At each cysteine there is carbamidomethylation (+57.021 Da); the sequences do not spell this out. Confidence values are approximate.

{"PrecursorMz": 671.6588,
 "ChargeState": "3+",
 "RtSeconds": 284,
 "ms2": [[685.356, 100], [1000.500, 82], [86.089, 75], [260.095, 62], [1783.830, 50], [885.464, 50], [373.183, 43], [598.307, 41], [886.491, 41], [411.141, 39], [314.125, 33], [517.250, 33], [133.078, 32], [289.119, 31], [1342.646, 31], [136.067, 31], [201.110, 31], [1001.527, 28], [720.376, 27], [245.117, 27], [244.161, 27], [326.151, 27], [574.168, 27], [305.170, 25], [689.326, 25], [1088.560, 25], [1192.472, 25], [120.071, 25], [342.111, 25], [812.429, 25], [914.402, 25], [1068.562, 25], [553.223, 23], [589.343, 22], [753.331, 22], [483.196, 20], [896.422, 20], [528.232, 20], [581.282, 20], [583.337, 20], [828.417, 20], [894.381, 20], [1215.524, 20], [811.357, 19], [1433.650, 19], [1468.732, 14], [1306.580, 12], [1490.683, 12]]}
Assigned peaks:
y(4) 598.31
y(5) +S 685.36
y(7) +SL 885.46
y(8) +D 1000.50
b(2) +CV 260.10
b(3) +L 373.18
b(5) +LP 583.34
b(8) +DES 914.40
b(11) +VDS 1215.52
y(4)-NH3 581.28
b(8)-H2O 896.42
Top hit: CVLLPDESVDSLSFLYR
P(correct): 0.90
Modifications: only the fixed ones
Monoisotopic mass: 2011.9925 Da
Error: -18.8 ppm
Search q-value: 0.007
Taxon: Helicobacter pylori
Measured neutral mass: 2011.955 Da
Order not fixed by the main ion series: C1-V2, L4-P5, D6-S8, F14-R17

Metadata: Sample conditions: organism: Helicobacter pylori. Cleaved with trypsin.